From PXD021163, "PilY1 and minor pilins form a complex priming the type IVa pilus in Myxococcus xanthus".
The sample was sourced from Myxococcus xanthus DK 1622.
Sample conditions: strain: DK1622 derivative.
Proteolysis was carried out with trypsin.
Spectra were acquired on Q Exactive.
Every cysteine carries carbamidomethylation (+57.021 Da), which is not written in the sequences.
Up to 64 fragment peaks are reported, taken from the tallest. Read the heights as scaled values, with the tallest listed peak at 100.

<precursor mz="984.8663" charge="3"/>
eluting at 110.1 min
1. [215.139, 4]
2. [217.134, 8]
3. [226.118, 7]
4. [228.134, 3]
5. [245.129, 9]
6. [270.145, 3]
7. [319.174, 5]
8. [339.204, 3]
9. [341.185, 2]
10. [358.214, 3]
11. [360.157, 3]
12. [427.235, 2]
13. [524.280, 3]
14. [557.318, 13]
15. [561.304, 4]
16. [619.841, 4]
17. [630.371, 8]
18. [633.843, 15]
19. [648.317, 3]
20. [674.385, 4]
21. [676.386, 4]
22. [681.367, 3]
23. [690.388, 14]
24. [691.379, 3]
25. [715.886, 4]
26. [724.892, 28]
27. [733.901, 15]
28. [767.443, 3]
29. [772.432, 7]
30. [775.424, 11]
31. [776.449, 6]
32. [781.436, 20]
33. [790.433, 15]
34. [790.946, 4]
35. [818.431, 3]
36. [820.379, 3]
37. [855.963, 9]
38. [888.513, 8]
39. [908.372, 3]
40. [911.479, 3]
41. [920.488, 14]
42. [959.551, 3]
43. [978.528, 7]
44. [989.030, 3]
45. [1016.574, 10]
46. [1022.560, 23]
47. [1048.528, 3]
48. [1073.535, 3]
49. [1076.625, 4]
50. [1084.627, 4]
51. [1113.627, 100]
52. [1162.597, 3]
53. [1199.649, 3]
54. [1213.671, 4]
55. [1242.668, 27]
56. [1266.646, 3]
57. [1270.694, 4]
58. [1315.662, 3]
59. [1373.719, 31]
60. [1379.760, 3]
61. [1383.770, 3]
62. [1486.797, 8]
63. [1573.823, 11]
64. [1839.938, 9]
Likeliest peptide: GLFGVRPGHTPFLSLMEPGALTLIESGR
Certainty: confident, 99%
Molecular formula: C134H214N36O37S
Bond coverage: 15 of 27
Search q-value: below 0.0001
Protein's organism: Myxococcus xanthus
Precursor neutral mass: 2951.577 Da
Residues the ladder does not order: G1-R6, P7-T10, P11-F12, I24-E25, S26-R28
Peaks accounted for:
1. [215.139, 4] = internal LT
2. [217.134, 8] = internal PF-CO
3. [226.118, 7] = internal PGA
4. [228.134, 3] = none
5. [245.129, 9] = internal PF
6. [270.145, 3] = none
7. [319.174, 5] = y3+
8. [339.204, 3] = internal PGAL
9. [341.185, 2] = none
10. [358.214, 3] = internal PFL
11. [360.157, 3] = none
12. [427.235, 2] = none
13. [524.280, 3] = none
14. [557.318, 13] = y11++
15. [561.304, 4] = y5+
16. [619.841, 4] = none
17. [630.371, 8] = b6+
18. [633.843, 15] = b12++
19. [648.317, 3] = none
20. [674.385, 4] = y6+
21. [676.386, 4] = none
22. [681.367, 3] = b13-H2O++
23. [690.388, 14] = b13++
24. [691.379, 3] = none
25. [715.886, 4] = none
26. [724.892, 28] = b14-H2O++
27. [733.901, 15] = b14++
28. [767.443, 3] = none
29. [772.432, 7] = none
30. [775.424, 11] = y7+
31. [776.449, 6] = none
32. [781.436, 20] = b15-H2O++
33. [790.433, 15] = b15++
34. [790.946, 4] = none
35. [818.431, 3] = none
36. [820.379, 3] = none
37. [855.963, 9] = b16++
38. [888.513, 8] = y8+
39. [908.372, 3] = none
40. [911.479, 3] = b17-H2O++
41. [920.488, 14] = b17++
42. [959.551, 3] = y9+
43. [978.528, 7] = none
44. [989.030, 3] = none
45. [1016.574, 10] = y10+
46. [1022.560, 23] = b10+
47. [1048.528, 3] = none
48. [1073.535, 3] = none
49. [1076.625, 4] = none
50. [1084.627, 4] = none
51. [1113.627, 100] = y11+
52. [1162.597, 3] = none
53. [1199.649, 3] = none
54. [1213.671, 4] = none
55. [1242.668, 27] = y12+
56. [1266.646, 3] = none
57. [1270.694, 4] = none
58. [1315.662, 3] = none
59. [1373.719, 31] = y13+
60. [1379.760, 3] = b13+
61. [1383.770, 3] = none
62. [1486.797, 8] = y14+
63. [1573.823, 11] = y15+
64. [1839.938, 9] = b17+